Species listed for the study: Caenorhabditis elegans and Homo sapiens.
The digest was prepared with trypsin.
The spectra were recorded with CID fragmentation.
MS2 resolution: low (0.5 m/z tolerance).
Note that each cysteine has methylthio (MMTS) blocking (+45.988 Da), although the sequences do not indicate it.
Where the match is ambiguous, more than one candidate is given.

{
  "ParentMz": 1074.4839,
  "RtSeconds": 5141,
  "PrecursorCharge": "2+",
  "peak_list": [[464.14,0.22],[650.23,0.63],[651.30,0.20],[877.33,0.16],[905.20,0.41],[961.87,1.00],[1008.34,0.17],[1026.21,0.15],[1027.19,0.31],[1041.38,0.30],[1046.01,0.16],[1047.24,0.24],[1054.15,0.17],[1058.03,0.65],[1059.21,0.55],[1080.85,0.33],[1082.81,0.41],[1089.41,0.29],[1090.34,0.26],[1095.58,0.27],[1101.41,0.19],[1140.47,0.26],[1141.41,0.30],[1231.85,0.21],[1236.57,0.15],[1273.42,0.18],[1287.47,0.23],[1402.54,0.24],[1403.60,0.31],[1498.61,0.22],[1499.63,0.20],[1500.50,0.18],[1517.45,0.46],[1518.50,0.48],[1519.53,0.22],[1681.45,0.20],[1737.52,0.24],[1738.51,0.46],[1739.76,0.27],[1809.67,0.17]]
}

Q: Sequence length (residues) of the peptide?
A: The peptide has 18 residues.

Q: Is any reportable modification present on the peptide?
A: No, none.

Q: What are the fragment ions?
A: 464.14 (y4), 650.23 (y5), 651.30 (y5 13C), 877.33 (y7), 905.20 (y15^2), 961.87 (y16^2), 1008.34 (y8-18 or b9), 1026.21 (y8), 1140.47 (y9), 1287.47 (y10), 1402.54 (y11), 1498.61 (b13), 1499.63 (b13 13C), 1517.45 (y12), 1518.50 (y12 13C), 1737.52 (y14)

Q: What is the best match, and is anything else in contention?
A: LLLAGYDDFNCNIWDAMK, confident, 99%

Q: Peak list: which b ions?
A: b13.